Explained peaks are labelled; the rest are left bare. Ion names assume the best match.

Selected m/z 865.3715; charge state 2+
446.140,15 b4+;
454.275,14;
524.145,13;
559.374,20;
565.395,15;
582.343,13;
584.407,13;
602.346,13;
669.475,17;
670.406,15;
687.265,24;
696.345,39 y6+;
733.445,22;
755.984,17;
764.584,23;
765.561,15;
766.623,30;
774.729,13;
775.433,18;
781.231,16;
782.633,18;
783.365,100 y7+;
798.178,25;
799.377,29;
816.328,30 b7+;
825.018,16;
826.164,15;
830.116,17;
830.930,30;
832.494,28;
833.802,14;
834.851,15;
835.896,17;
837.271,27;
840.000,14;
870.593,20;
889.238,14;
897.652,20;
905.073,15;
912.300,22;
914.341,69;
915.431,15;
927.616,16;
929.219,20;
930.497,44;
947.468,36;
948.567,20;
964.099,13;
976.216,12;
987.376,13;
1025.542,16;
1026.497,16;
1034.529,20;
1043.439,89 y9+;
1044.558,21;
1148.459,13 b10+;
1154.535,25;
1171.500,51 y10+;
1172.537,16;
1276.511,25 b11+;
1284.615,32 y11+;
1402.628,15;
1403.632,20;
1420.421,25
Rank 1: SDNELQEMSNQGSKY
Conf.: 99%
Modifications: none
Molecular formula: C69H108N20O30S
Calculated mass: 1728.7261 Da
Intensity explained: 26%
Backbone bonds with an ion: 8 of 14
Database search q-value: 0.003
Source protein: Clusterin (CLU, P10909)
Protein positions: 27-41
Species: Homo sapiens
Order not shown by the fragments: S1-E4, G12-Y15

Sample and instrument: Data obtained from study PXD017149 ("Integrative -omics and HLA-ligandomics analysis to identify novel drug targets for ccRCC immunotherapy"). The sample comes from Homo sapiens. The peptides went into the measurement without being digested by a protease. MS instrument: LTQ Orbitrap | fragmentation: CID.